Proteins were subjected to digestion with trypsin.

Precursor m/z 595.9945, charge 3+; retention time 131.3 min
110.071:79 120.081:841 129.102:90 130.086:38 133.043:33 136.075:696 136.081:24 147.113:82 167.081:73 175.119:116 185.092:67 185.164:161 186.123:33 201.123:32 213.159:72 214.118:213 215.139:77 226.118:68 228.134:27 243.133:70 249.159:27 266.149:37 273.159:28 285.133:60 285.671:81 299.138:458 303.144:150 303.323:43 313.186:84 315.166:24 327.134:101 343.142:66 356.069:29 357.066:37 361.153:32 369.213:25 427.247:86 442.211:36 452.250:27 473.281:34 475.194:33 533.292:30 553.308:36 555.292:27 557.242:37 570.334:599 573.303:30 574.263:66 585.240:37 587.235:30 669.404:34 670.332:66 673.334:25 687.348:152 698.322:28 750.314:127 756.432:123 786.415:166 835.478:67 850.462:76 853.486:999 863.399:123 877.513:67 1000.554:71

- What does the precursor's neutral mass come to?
  It comes to 1784.962 Da, via (m/z − 1.00728) × 3.

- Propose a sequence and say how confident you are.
  * VIC[Carbamidomethyl]SINVFPSVPQAVR (prob. 0.99)

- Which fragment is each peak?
  120.081 (imm(F)); 133.043 (imm(C(cam))); 167.081 (int. PS-H2O); 175.119 (y1); 185.092 (int. PS); 185.164 (a2); 186.123 (int. NV-CO); 201.123 (int. SI); 213.159 (b2); 214.118 (int. NV); 226.118 (int. PQ); 228.134 (int. IN); 285.671 (y5^2); 315.166 (int. SIN); 343.142 (int. IC[Carbamidomethyl]S-H2O); 361.153 (int. IC[Carbamidomethyl]S); 427.247 (y8^2); 442.211 (b4-H2O); 473.281 (y4); 475.194 (int. C[Carbamidomethyl]SIN); 553.308 (y5-NH3); 555.292 (b5-H2O); 570.334 (y5); 573.303 (b5); 669.404 (y6); 687.348 (b6); 756.432 (y7); 786.415 (b7); 835.478 (y8-H2O); 853.486 (y8); 1000.554 (y9)

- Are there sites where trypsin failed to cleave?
  Zero.

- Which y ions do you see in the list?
  y1, y4, y5, y6, y7, y8 and y9.

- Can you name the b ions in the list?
  b2, b5, b6 and b7.

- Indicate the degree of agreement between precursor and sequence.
  Referenced to the computed m/z of 595.9942, the error is +0.5 ppm.